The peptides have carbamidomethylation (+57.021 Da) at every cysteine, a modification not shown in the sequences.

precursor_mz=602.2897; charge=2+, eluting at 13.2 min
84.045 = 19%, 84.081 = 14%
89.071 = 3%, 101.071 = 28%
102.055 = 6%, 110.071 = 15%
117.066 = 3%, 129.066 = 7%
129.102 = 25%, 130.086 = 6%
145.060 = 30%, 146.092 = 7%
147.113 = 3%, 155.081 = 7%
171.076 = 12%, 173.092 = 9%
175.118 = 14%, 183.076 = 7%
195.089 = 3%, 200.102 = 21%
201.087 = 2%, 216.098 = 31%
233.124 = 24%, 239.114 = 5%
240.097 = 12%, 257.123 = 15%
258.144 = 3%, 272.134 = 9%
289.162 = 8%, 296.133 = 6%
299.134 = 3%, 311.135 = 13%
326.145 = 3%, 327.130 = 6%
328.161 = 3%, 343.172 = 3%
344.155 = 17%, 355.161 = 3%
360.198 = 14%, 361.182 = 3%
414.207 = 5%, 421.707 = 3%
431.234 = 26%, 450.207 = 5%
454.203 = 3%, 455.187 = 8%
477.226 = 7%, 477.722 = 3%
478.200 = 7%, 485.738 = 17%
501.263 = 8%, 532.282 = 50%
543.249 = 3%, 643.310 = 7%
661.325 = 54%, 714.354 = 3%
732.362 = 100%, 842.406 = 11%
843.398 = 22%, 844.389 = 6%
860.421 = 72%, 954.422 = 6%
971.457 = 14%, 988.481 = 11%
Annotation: 84.045: immonium E-H2O; 101.071: immonium Q; 102.055: immonium E; 117.066: a2+; 129.066: int. GA; 145.060: b2+; 155.081: int. TA-H2O; 173.092: int. TA; 175.118: y1+; 183.076: int. AE-H2O; 200.102: int. AQ; 201.087: int. AE; 216.098: b3+; 257.123: int. QQ; 272.134: y2-NH3+; 289.162: y2+; 326.145: b4-H2O+; 327.130: b4-NH3+; 328.161: int. AQQ; 343.172: y3-NH3+; 344.155: b4+; 360.198: y3+; 414.207: y4-NH3+; 421.707: y8-H2O++; 431.234: y4+; 454.203: b5-H2O+; 455.187: b5-NH3+; 485.738: y9-H2O++; 532.282: y5+; 543.249: b6+; 643.310: y6-H2O+; 661.325: y6+; 714.354: y7-H2O+; 732.362: y7+; 842.406: y8-H2O+; 843.398: y8-NH3+; 860.421: y8+; 971.457: y9-NH3+; 988.481: y9+
Best candidate: SGAQQAETAANR
Conf.: confident
Mods: none
Molecular formula: C46H78N18O20
Calculated monoisotopic mass: 1202.5640 Da
Cleavages seen: 10 of 11
Protein: F-actin cross-linking protein (MEDL_7186, A0A8S3Q5J1)
Position in protein: 247-258
Residues whose order the peaks leave open: S1-G2

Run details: The sample was obtained from Mytilus edulis. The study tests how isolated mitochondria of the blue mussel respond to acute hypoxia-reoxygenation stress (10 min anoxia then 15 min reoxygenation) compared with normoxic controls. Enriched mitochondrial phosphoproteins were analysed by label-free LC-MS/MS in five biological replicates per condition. Recorded for this sample: material: digestive gland mitochondria; extract: phosphoprotein enrichment; treatment: hypoxia-reoxygenation (10 min anoxia, 15 min reoxygenation). Digested with trypsin. Acquired on Q Exactive.